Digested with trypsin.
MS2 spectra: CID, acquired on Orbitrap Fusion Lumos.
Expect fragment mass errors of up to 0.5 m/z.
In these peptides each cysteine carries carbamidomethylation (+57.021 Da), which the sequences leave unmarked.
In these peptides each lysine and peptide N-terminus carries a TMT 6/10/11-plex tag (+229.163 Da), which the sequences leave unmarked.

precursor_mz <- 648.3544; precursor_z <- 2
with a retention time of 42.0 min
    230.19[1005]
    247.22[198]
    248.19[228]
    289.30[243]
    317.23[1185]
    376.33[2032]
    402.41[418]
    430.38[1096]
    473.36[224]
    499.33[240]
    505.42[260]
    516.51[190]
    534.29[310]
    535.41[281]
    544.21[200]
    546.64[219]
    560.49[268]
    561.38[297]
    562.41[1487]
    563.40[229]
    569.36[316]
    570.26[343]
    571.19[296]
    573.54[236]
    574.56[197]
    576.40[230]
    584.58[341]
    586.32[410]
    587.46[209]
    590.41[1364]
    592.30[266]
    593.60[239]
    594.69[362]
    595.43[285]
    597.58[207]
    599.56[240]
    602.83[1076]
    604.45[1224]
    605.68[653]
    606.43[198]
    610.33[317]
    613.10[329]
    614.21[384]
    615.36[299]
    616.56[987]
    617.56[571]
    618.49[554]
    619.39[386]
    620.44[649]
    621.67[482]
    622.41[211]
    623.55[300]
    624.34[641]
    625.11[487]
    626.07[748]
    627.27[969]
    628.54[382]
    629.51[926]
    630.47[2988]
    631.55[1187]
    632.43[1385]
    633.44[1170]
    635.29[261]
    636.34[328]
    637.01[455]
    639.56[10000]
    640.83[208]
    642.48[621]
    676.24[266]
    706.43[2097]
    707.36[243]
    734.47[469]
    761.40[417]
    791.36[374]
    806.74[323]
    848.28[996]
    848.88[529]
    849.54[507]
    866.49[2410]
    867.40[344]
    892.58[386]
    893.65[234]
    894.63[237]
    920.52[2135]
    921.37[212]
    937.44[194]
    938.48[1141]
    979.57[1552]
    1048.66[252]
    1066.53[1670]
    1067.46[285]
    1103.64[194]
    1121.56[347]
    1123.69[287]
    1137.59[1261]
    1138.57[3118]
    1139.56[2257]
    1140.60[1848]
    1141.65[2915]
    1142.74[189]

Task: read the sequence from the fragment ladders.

Precursor m/z 648.3544, charge 2+, neutral mass 1294.694 Da.

We read the y series from the C-terminus, starting from water plus a proton (19.018):
y1 376.33: +357.31 = K(+229.16)
y2 505.42: +129.09 = E
y ion 706.43: +201.01 = possibly N + S (order not shown)
y ion 866.49: +160.06 = C(+57.02)
y ion 979.57: +113.08 = L/I
Final y -> MH+: 316.13 = S with the terminal +229.16

For the b series, read from the N-terminus and start from a proton (1.007):
b1 317.23: +316.22 = S with the terminal +229.16
b2 430.38: +113.15 = L/I
b3 590.41: +160.03 = C(+57.02)
b5 734.47: +144.06 = possibly G + S (order not shown)
b6 791.36: +56.89 = G
b7 920.52: +129.16 = E
Subtracting water and the last b ion from MH+: 357.17 = K(+229.16)

Result: SLC{144.06}GEK, incomplete where a mass is shown. L is written for L/I.

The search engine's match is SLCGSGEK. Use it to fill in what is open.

The gap of 144.06 is GS, calculated 144.053.
Peptide mass: 1294.696 Da (calculated).

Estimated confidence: fairly confident, 95%
Fragment annotation:
a1	289.30
b1	317.23
y1	376.33
a2	402.41
b2	430.38
y2	505.42
y3 or a3	562.41
b3	590.41
y4-NH3	632.43
parent-H2O 2+	639.56
y5	706.43
y5 iso1	707.36
b5	734.47
b6	791.36
y6	866.49
y6 iso1	867.40
b7	920.52
b7 iso1	921.37
y7	979.57